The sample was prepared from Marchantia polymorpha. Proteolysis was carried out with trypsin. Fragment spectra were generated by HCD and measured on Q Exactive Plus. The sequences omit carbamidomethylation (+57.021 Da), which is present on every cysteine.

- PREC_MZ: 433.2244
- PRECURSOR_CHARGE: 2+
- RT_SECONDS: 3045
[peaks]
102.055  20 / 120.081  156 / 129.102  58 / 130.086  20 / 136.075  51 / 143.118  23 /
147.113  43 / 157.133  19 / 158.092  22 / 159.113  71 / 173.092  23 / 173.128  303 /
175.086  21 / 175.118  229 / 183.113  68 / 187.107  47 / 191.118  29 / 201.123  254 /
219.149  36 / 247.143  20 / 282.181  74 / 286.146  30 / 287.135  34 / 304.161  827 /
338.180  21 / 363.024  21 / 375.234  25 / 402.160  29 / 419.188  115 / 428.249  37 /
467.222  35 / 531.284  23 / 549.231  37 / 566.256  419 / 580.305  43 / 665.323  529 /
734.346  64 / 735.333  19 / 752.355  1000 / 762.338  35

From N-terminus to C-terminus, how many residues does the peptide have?
Its length is 7 residues.

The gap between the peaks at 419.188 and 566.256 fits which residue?
Here the gap is 147.068, a match for phenylalanine (F) with its residue mass of 147.068.

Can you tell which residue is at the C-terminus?
Arginine, R.

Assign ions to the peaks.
{"175.118": "y1", "304.161": "y2", "419.188": "y3", "566.256": "y4", "665.323": "y5", "752.355": "y6", "201.123": "b2", "158.092": "y1-NH3", "287.135": "y2-NH3", "402.160": "y3-NH3", "549.231": "y4-NH3", "734.346": "y6-H2O", "735.333": "y6-NH3", "183.113": "b2-H2O", "282.181": "b3-H2O", "173.128": "a2", "159.113": "SV-CO internal", "187.107": "SV internal", "219.149": "VF-CO internal", "247.143": "VF internal", "102.055": "imm E", "120.081": "imm F"}

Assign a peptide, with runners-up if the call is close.
ISVFDER (confidence 99%)

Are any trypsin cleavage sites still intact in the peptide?
Zero missed sites.

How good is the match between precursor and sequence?
+0.1 ppm, based on a calculated m/z of 433.2243.